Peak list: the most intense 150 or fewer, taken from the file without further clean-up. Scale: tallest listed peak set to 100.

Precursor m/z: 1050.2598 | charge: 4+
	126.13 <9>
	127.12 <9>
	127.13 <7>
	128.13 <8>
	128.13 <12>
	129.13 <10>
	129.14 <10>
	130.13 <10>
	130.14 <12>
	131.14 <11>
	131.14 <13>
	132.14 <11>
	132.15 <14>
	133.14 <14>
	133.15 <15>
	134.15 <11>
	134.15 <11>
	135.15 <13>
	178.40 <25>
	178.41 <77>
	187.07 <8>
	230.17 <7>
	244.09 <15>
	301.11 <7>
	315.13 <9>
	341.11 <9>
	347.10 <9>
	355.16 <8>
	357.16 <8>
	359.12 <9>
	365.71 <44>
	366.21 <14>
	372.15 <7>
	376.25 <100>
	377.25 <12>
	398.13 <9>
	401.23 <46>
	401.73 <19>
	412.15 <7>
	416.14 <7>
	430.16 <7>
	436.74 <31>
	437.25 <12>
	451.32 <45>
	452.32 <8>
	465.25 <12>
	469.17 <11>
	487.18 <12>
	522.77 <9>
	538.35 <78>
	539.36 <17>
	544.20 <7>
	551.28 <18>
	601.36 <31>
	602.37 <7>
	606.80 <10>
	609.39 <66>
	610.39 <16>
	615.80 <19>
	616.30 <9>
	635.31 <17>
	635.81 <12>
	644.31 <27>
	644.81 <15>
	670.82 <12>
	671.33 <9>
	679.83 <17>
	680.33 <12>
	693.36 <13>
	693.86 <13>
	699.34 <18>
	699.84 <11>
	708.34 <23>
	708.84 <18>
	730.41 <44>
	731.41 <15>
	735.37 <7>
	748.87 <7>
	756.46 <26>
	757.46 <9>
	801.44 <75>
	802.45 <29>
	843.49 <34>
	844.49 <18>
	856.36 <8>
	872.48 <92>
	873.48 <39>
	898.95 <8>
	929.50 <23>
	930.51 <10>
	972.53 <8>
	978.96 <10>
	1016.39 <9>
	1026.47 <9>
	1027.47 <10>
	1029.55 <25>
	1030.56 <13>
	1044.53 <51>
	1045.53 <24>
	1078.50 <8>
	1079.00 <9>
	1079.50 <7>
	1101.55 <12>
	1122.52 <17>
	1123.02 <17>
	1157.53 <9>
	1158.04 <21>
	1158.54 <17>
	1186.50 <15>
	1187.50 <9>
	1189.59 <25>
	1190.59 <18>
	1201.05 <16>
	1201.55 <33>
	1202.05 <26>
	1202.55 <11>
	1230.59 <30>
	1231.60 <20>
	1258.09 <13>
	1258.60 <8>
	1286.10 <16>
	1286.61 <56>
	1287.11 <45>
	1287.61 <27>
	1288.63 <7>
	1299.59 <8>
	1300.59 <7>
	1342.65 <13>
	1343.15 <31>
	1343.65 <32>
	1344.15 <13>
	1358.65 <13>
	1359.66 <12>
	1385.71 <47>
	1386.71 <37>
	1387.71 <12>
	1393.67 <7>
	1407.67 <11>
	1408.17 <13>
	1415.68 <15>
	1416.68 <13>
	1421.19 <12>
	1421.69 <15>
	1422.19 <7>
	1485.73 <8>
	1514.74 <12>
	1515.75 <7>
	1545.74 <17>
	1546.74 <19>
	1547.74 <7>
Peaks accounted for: y1 at 451.32 | y2 at 538.35 | y3 at 609.39 | y4 at 756.46 | y5 at 843.49 | y6 at 972.53 | y7 at 1029.55 | y8 at 1189.59 | y10 at 1385.71 | y10(2+) at 693.36 | y11 at 1545.74 | y16(2+) at 1078.50 | y18(2+) at 1157.53 | y19(2+) at 1201.05 | y21(2+) at 1286.10 | y22(2+) at 1342.65 | b1 at 376.25 | b3 at 601.36 | b4 at 730.41 | b5 at 801.44 | b6 at 872.48 | b7 at 929.50 | b8 at 1044.53 | b9 at 1101.55 | b10 at 1230.59 | b12 at 1358.65 | b13 at 1415.68 | b14 at 1514.74 | int GE at 187.07 | int AGD at 244.09 | int AGDG at 301.11 | int AAGD at 315.13 | int C(+57.02)GE at 347.10 | int PQE at 355.16 | int C(+57.02)PV at 357.16 | int GDGE at 359.12 | tag reporter at 126.13 | tag reporter at 127.12 | tag reporter at 127.13 | tag reporter at 128.13 | tag reporter at 128.13 | tag reporter at 129.13 | tag reporter at 129.14 | tag reporter at 130.13 | tag reporter at 130.14 | tag reporter at 131.14 | tag reporter at 131.14 | tag reporter at 132.14 | tag reporter at 132.15 | tag reporter at 133.14 | tag reporter at 133.15 | tag reporter at 134.15 | tag reporter at 134.15 | tag reporter at 135.15 | b1 iso1 at 377.25 | y1 iso1 at 452.32 | y2 iso1 at 539.36 | b3 iso1 at 602.37 | y3 iso1 at 610.39 | y10(2+) iso1 at 693.86 | b4 iso1 at 731.41 | y4 iso1 at 757.46 | b5 iso1 at 802.45 | y5 iso1 at 844.49 | b6 iso1 at 873.48 | b7 iso1 at 930.51 | y7 iso1 at 1030.56 | b8 iso1 at 1045.53 | y16(2+) iso1 at 1079.00 | y16(2+) iso2 at 1079.50 | y18(2+) iso1 at 1158.04 | y18(2+) iso2 at 1158.54 | y8 iso1 at 1190.59 | y19(2+) iso1 at 1201.55 | y19(2+) iso2 at 1202.05 | y19(2+) iso3 at 1202.55 | b10 iso1 at 1231.60 | y22(2+) iso1 at 1343.15 | y22(2+) iso2 at 1343.65 | y22(2+) iso3 at 1344.15 | b12 iso1 at 1359.66 | y10 iso1 at 1386.71 | y10 iso2 at 1387.71 | b13 iso1 at 1416.68 | b14 iso1 at 1515.75 | y11 iso1 at 1546.74 | y11 iso2 at 1547.74
Top candidate: (+304.21)-APQEAAGDGEGAGVLGLSASAEC(+57.02)HLC(+57.02)PVC(+57.02)GESFASK(+304.21)
Match confidence: almost certain, 99%
Close rivals: nothing close
Modifications: a TMTpro tag on the N-terminus, carbamidomethylation on C23, carbamidomethylation on C26, carbamidomethylation on C29 and a TMTpro tag on K36; Chemical formula: C164[13C]14H283N45[15N]4O61S3; Precursor mass error: +0.9 ppm; Bond coverage: 26 of 35; Protein match: Insulinoma-associated protein 1 (INSM1, Q01101); Location: 418-453; Observed mass: 4197.010 Da; Order not fixed by the main ion series: P2-Q3, G11-A12, G16-L17, A19-S20, A21-L25, P27-V28

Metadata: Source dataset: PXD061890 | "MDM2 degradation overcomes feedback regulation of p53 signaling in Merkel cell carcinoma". The analysed material came from Homo sapiens. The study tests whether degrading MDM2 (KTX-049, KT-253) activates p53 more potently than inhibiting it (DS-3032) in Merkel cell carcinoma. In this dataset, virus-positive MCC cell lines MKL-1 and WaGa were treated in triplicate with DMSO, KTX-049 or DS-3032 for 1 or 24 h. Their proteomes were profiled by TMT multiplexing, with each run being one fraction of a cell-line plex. Digested with trypsin. Instrument: Orbitrap Fusion Lumos (fragmentation by HCD).